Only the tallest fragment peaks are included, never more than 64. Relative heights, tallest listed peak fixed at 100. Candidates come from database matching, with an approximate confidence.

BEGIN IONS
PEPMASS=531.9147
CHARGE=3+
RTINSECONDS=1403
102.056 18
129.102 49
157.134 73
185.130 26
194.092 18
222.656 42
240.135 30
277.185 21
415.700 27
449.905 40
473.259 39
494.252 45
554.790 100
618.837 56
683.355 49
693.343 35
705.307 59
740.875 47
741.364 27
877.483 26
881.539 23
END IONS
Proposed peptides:
#1 AISDEFTHFNAEGR (60%)
#2 none of these (40%)
Identified fragments: 102.06 = E immonium; 157.13 = a_2; 185.13 = b_2; 415.70 = y_7^2; 693.34 = y_6; 705.31 = y_12^2

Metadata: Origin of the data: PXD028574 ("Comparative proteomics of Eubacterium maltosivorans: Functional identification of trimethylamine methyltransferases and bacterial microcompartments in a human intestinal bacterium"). This one is from Eubacterium maltosivorans. Conditions of this sample: material: cells; medium: basal medium with 2.5 g/L peptone and 2.5 g/L yeast extract; treatment: carnitine; dose: 20 mM; time: late exponential phase. The protease here was trypsin. Note that the data were acquired on Orbitrap Exploris 480 with HCD fragmentation.